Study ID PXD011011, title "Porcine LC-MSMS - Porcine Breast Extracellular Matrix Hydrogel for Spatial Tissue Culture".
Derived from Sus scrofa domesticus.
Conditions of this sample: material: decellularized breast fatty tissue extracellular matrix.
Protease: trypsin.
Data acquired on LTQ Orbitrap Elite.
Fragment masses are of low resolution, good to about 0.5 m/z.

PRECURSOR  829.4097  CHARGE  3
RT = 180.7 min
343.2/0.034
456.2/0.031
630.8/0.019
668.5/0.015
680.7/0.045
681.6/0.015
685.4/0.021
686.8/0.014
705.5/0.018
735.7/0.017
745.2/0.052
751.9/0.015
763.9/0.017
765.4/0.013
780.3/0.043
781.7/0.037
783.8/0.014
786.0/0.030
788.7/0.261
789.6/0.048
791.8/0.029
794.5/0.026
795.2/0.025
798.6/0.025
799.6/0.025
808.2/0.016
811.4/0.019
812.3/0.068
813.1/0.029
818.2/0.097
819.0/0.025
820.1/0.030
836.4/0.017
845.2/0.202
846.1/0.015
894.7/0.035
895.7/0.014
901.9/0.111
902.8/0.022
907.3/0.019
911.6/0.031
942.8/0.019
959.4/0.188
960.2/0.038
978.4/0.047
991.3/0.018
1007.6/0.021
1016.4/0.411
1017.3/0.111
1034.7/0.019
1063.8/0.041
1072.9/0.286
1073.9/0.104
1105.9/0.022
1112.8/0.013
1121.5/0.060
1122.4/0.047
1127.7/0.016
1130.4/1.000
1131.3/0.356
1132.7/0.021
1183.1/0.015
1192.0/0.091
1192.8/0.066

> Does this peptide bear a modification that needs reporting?
None.

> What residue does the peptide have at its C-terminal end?
Arginine, written R.

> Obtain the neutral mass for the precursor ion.
The expression (m/z − 1.00728) × 3 evaluates to 2485.207 Da.

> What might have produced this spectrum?
NLDLNDIISEVQSQYEEIAHR - very strong, 99%

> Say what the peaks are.
1132.7 y9
788.7 y13 2+
845.2 y14 2+ +I
901.9 y15 2+ +I
959.4 y16 2+ +D
1016.4 y17 2+ +N
1072.9 y18 2+ +L
1130.4 y19 2+ +D
343.2 b3 +NLD
456.2 b4 +L
685.4 b6 +ND
798.6 b7 +I
911.6 b8 +I